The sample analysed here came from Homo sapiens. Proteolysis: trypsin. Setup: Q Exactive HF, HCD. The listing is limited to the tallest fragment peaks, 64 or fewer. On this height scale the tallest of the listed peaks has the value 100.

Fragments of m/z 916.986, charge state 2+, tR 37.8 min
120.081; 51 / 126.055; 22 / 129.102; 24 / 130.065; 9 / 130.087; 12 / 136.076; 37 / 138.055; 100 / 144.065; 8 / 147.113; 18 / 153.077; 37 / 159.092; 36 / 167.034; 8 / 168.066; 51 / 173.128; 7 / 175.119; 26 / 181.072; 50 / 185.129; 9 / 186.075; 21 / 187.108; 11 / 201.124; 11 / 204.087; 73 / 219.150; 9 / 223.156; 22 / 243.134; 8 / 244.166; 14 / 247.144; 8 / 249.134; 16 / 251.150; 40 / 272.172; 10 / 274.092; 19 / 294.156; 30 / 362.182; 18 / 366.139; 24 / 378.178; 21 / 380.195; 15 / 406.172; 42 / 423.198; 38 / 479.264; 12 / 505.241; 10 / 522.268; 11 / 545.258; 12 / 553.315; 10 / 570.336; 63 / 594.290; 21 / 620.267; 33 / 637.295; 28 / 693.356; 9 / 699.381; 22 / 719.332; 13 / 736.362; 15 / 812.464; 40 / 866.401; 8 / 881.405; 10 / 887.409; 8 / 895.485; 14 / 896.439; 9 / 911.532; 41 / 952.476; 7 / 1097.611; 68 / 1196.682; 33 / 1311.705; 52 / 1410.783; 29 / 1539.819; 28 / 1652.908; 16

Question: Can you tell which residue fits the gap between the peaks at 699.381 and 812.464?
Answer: The two peaks differ by 113.083; this matches leucine or isoleucine (L/I), residue mass 113.084.

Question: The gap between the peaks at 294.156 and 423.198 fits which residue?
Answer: Delta = 129.042; match: glutamate (E) (residue mass 129.043).

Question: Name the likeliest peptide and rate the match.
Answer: [Carbamyl]-HLEVDVWVIEPQGLR
Conf.: very likely, 90%

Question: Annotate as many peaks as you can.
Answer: 175.119 y1, 570.336 y5, 699.381 y6, 812.464 y7, 911.532 y8, 1097.611 y9, 1196.682 y10, 1311.705 y11, 1410.783 y12, 1539.819 y13, 1652.908 y14, 181.072 b1, 294.156 b2, 423.198 b3, 522.268 b4, 637.295 b5, 736.362 b6, 553.315 y5-17, 153.077 a1, 243.134 internal LE, 159.092 imm. W